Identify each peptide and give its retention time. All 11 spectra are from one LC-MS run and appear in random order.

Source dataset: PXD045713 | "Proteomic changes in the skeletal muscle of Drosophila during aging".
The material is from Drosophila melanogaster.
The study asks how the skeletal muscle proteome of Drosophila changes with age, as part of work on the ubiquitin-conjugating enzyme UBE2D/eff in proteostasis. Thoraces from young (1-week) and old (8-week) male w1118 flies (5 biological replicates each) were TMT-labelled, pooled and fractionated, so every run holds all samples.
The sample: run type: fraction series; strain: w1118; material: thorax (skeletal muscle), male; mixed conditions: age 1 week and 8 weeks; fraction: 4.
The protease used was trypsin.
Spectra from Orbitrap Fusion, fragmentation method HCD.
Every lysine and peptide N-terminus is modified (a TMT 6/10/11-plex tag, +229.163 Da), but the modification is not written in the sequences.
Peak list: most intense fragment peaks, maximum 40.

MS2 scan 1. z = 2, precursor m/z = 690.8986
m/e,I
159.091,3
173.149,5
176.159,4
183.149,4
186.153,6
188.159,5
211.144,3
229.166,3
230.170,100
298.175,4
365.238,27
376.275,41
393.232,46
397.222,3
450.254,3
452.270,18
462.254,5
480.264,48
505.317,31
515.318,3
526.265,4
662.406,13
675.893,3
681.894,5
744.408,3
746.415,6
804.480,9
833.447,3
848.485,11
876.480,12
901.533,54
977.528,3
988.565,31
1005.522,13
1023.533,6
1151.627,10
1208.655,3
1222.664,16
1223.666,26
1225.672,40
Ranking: {"YSPLWEK": "fairly high"}
Annotated peaks: 376.275 [y1], 505.317 [y2], 804.480 [y4], 901.533 [y5], 988.565 [y6], 393.232 [b1], 480.264 [b2], 876.480 [b5], 1005.522 [b6], 462.254 [b2-H2O], 365.238 [a1], 452.270 [a2], 848.485 [a5], 977.528 [a6], 681.894 [precursor-H2O++], 183.149 [int PL-CO], 211.144 [int PL], 298.175 [int SPL], 397.222 [int PLW], 526.265 [int PLWE], 159.091 [W immonium], 230.170 [intact tag]
tR = 73.2 min

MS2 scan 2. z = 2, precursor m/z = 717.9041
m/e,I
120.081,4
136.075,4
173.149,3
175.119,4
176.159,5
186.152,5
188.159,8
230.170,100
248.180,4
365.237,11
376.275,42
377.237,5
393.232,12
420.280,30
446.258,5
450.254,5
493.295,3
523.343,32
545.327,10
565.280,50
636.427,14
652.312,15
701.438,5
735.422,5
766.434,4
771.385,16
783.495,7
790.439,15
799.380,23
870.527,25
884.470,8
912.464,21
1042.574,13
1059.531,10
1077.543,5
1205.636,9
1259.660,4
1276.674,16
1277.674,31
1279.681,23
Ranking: {"YGDSFLFK": "high"}
Annotated peaks: 376.275 [y1], 523.343 [y2], 636.427 [y3], 783.495 [y4], 870.527 [y5], 1042.574 [y7], 393.232 [b1], 450.254 [b2], 565.280 [b3], 652.312 [b4], 799.380 [b5], 912.464 [b6], 1059.531 [b7], 365.237 [a1], 771.385 [a5], 884.470 [a6], 120.081 [F immonium], 136.075 [Y immonium], 230.170 [intact tag]
tR = 89.6 min

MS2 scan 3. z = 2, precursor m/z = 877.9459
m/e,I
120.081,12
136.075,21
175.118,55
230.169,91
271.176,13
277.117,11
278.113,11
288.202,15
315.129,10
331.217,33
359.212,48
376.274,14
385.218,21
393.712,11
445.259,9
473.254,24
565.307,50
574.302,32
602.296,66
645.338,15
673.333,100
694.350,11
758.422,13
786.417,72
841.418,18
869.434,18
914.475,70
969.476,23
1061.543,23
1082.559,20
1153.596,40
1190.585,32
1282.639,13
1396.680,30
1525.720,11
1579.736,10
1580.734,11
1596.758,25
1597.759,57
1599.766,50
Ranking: {"ENEAIQFEYNIR": "high"}
Annotated peaks: 175.118 [y1], 288.202 [y2], 565.307 [y4], 694.350 [y5], 841.418 [y6], 969.476 [y7], 1082.559 [y8], 1153.596 [y9], 1282.639 [y10], 1396.680 [y11], 359.212 [b1], 473.254 [b2], 602.296 [b3], 673.333 [b4], 786.417 [b5], 914.475 [b6], 1061.543 [b7], 1190.585 [b8], 271.176 [y2-NH3], 385.218 [y3-NH3], 331.217 [a1], 445.259 [a2], 574.302 [a3], 645.338 [a4], 758.422 [a5], 869.434 [precursor-NH3++], 277.117 [int FE], 278.113 [int YN], 315.129 [int NEA], 120.081 [F immonium], 136.075 [Y immonium], 230.169 [intact tag]
tR = 66.4 min

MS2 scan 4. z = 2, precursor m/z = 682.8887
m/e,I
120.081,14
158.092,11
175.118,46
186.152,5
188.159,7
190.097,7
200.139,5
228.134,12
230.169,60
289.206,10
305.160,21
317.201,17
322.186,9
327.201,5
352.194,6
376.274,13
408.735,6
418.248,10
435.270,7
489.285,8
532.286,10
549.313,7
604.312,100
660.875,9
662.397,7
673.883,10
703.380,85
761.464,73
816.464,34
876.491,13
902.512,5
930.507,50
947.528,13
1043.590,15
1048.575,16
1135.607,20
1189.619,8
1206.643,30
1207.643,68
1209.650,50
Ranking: {"STADVINLFR": "high"}
Annotated peaks: 175.118 [y1], 322.186 [y2], 435.270 [y3], 549.313 [y4], 662.397 [y5], 761.464 [y6], 876.491 [y7], 947.528 [y8], 1048.575 [y9], 317.201 [b1], 418.248 [b2], 489.285 [b3], 604.312 [b4], 703.380 [b5], 816.464 [b6], 930.507 [b7], 1043.590 [b8], 158.092 [y1-NH3], 305.160 [y2-NH3], 532.286 [y4-NH3], 289.206 [a1], 902.512 [a7], 673.883 [precursor-H2O++], 200.139 [int IN-CO], 228.134 [int IN], 327.201 [int VIN], 120.081 [F immonium], 230.169 [intact tag]
tR = 95.2 min

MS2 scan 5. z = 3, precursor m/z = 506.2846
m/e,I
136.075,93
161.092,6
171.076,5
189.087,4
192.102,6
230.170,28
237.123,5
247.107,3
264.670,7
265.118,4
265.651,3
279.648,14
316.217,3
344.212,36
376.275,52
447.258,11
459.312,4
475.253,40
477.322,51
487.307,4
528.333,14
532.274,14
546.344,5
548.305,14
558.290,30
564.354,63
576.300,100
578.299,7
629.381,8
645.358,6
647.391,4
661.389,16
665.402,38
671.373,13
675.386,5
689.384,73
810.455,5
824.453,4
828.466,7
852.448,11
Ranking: {"NMTLYTSTK": "high"}
Annotated peaks: 376.275 [y1], 477.322 [y2], 564.354 [y3], 665.402 [y4], 828.466 [y5], 344.212 [b1], 475.253 [b2], 576.300 [b3], 689.384 [b4], 852.448 [b5], 459.312 [y2-H2O], 546.344 [y3-H2O], 647.391 [y4-H2O], 810.455 [y5-H2O], 558.290 [b3-H2O], 671.373 [b4-H2O], 316.217 [a1], 447.258 [a2], 548.305 [a3], 661.389 [a4], 824.453 [a5], 161.092 [int TS-CO], 171.076 [int TS-H2O], 189.087 [int TS], 237.123 [int YT-CO], 247.107 [int YT-H2O], 265.118 [int YT], 136.075 [Y immonium], 230.170 [intact tag]
tR = 52.0 min

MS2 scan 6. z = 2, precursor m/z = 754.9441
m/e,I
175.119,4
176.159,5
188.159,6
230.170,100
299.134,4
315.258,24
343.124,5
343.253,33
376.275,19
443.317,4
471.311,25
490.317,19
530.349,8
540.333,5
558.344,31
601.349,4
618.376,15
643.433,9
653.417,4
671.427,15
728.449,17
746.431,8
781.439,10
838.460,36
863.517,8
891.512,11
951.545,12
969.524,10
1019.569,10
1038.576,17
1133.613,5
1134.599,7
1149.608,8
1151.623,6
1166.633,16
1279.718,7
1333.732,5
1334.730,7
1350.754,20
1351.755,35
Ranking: {"IQSIGYQNK": "high"}
Annotated peaks: 376.275 [y1], 490.317 [y2], 618.376 [y3], 781.439 [y4], 838.460 [y5], 951.545 [y6], 1038.576 [y7], 1166.633 [y8], 343.253 [b1], 471.311 [b2], 558.344 [b3], 671.427 [b4], 728.449 [b5], 891.512 [b6], 1019.569 [b7], 1133.613 [b8], 601.349 [y3-NH3], 1149.608 [y8-NH3], 540.333 [b3-H2O], 653.417 [b4-H2O], 315.258 [a1], 443.317 [a2], 530.349 [a3], 643.433 [a4], 863.517 [a6], 746.431 [precursor-NH3++], 230.170 [intact tag]
tR = 49.4 min

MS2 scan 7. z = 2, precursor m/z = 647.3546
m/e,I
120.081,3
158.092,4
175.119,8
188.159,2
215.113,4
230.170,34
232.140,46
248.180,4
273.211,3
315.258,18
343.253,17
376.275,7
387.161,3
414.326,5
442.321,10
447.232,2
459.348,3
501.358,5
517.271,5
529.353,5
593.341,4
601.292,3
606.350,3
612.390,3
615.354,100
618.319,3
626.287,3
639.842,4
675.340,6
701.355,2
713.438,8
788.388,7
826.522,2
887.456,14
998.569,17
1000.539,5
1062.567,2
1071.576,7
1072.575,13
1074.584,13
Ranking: {"IVSM[+15.9949]TIGDGR": "high"}
Annotated peaks: 175.119 [y1], 232.140 [y2], 517.271 [y5], 618.319 [y6], 343.253 [b1], 442.321 [b2], 529.353 [b3], 1062.567 [b8], 158.092 [y1-NH3], 215.113 [y2-NH3], 387.161 [y4-NH3], 601.292 [y6-NH3], 701.355 [y7-CH4SO], 788.388 [y8-CH4SO], 887.456 [y9-CH4SO], 612.390 [b4-CH4SO], 713.438 [b5-CH4SO], 826.522 [b6-CH4SO], 998.569 [b8-CH4SO], 315.258 [a1], 414.326 [a2], 501.358 [a3], 615.354 [precursor-CH4SO++], 230.170 [intact tag]
tR = 61.9 min

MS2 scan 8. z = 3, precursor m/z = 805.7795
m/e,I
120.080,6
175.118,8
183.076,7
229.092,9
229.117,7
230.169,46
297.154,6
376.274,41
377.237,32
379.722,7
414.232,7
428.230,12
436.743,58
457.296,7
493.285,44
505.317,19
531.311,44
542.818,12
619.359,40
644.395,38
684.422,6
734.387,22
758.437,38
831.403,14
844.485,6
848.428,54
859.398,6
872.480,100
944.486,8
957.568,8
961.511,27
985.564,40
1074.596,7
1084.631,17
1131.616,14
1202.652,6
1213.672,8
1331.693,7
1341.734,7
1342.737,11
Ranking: {"FPGLNNLVEAGLLNDNEK": "high"}
Annotated peaks: 376.274 [y1], 505.317 [y2], 619.359 [y3], 734.387 [y4], 848.428 [y5], 961.511 [y6], 1074.596 [y7], 1131.616 [y8], 1202.652 [y9], 1331.693 [y10], 377.237 [b1], 531.311 [b3], 644.395 [b4], 758.437 [b5], 872.480 [b6], 985.564 [b7], 1084.631 [b8], 1213.672 [b9], 1341.734 [b11], 831.403 [y5-NH3], 944.486 [y6-NH3], 844.485 [a6], 957.568 [a7], 229.092 [int NN], 229.117 [int VE], 120.080 [F immonium], 230.169 [intact tag], 1342.737 [b11 iso1]
tR = 133.2 min

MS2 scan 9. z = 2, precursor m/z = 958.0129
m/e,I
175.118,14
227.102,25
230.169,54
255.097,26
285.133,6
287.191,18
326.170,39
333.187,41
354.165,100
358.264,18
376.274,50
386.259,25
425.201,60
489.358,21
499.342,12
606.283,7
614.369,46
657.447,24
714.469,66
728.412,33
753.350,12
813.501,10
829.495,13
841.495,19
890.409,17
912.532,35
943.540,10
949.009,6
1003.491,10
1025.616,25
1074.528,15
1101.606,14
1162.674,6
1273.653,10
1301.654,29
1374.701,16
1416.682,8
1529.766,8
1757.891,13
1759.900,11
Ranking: {"GVLDNIALHFTGDASR": "high"}
Annotated peaks: 175.118 [y1], 333.187 [y3], 606.283 [y6], 753.350 [y7], 890.409 [y8], 1003.491 [y9], 1074.528 [y10], 1301.654 [y12], 1416.682 [y13], 1529.766 [y14], 287.191 [b1], 386.259 [b2], 499.342 [b3], 614.369 [b4], 728.412 [b5], 841.495 [b6], 912.532 [b7], 1025.616 [b8], 1162.674 [b9], 358.264 [a2], 813.501 [a6], 949.009 [precursor-H2O++], 285.133 [int HF], 230.169 [intact tag]
tR = 94.4 min

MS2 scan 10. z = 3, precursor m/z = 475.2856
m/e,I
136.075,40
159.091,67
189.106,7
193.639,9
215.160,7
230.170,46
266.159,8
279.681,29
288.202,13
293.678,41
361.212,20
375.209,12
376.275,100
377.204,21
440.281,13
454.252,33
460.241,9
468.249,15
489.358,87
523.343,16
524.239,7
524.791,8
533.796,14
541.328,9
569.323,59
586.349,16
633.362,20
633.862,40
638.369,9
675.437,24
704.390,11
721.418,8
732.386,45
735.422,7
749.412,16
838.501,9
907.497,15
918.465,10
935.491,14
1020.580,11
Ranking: {"RAEYWLK": "high"}
Annotated peaks: 376.275 [y1], 489.358 [y2], 675.437 [y3], 838.501 [y4], 193.639 [b1++], 586.349 [b3], 293.678 [b3++], 749.412 [b4], 375.209 [b4++], 935.491 [b5], 468.249 [b5++], 524.791 [b6++], 440.281 [b2-NH3], 569.323 [b3-NH3], 732.386 [b4-NH3], 918.465 [b5-NH3], 721.418 [a4], 907.497 [a5], 136.075 [Y immonium], 159.091 [W immonium], 230.170 [intact tag]
tR = 51.3 min

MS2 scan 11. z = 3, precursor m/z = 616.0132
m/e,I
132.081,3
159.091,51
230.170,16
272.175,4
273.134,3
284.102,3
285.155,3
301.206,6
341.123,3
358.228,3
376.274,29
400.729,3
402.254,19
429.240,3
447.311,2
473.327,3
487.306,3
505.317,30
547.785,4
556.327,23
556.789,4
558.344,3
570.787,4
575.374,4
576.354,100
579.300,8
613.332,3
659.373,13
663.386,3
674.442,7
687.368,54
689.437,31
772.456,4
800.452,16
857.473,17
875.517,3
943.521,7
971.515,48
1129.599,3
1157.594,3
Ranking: {"ATPGMLGNWIAEK": "high"}
Annotated peaks: 376.274 [y1], 505.317 [y2], 576.354 [y3], 689.437 [y4], 875.517 [y5], 301.206 [b1], 402.254 [b2], 556.327 [b4], 687.368 [b5], 800.452 [b6], 857.473 [b7], 971.515 [b8], 1157.594 [b9], 487.306 [y2-H2O], 558.344 [y3-H2O], 659.373 [a5], 772.456 [a6], 943.521 [a8], 1129.599 [a9], 285.155 [int LGN], 159.091 [W immonium], 230.170 [intact tag]
tR = 104.5 min